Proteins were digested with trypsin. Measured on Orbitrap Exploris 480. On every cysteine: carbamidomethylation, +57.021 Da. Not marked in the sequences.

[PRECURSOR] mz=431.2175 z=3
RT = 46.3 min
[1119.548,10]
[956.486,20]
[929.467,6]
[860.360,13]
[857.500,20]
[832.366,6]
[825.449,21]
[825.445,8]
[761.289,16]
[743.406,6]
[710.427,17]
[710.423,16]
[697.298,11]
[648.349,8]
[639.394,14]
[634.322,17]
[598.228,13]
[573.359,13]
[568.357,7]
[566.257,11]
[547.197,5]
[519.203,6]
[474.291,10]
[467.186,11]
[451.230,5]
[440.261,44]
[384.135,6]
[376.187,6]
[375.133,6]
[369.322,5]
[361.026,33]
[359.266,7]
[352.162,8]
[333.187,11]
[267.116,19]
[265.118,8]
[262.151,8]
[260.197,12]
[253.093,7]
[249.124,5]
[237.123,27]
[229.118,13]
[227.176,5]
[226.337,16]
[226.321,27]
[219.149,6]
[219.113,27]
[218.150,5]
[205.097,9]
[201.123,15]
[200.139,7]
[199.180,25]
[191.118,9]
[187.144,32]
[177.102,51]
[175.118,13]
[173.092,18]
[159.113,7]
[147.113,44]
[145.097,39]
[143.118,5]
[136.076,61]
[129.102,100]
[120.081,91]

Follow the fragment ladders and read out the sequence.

The precursor at m/z 431.2175 with charge 3+ has a neutral mass of 1290.631 Da.

y series, reading in from the C-terminus, initial value water plus a proton (19.018):
y1 147.113: +128.095 = K
y2 260.197: +113.084 = L/I
y3 359.266: +99.069 = V
y4 474.291: +115.025 = D
y5 573.359: +99.068 = V
y6 710.423: +137.064 = H
y7 825.445: +115.022 = D
y8 956.486: +131.041 = M
y9 1119.548: +163.062 = Y
Spacing between the final y ion and MH+: 172.09 = a mass that would fit A + T

Sequence with mass gaps: [172.09 Da]YMDHVDVLK. Read L as L or I.

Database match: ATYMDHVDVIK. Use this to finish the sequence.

- AT: calculated 172.085, observed 172.09
Total: 1290.628 Da calculated, 1290.631 Da from the precursor.

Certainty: 0.99
Assigned peaks: 129.10 -> y1-H2O, 136.08 -> imm(Y), 147.11 -> y1, 145.10 -> a2, 956.49 -> y8, 173.09 -> b2, 710.42 -> y6, 573.36 -> y5, 260.20 -> y2, 467.19 -> b8++, 474.29 -> y4, 1119.55 -> y9, 352.16 -> internal-DHV, 825.45 -> y7, 359.27 -> y3, 384.14 -> internal-MDH, 451.23 -> internal-HVDV, 547.20 -> internal-YMDH
Likely co-fragmented peptide: GFVEFAAKPPAR [z=3] - 175.12 -> y1, 205.10 -> b2, 440.26 -> y4, 568.36 -> y5, 639.39 -> y6, 710.43 -> y7, 857.50 -> y8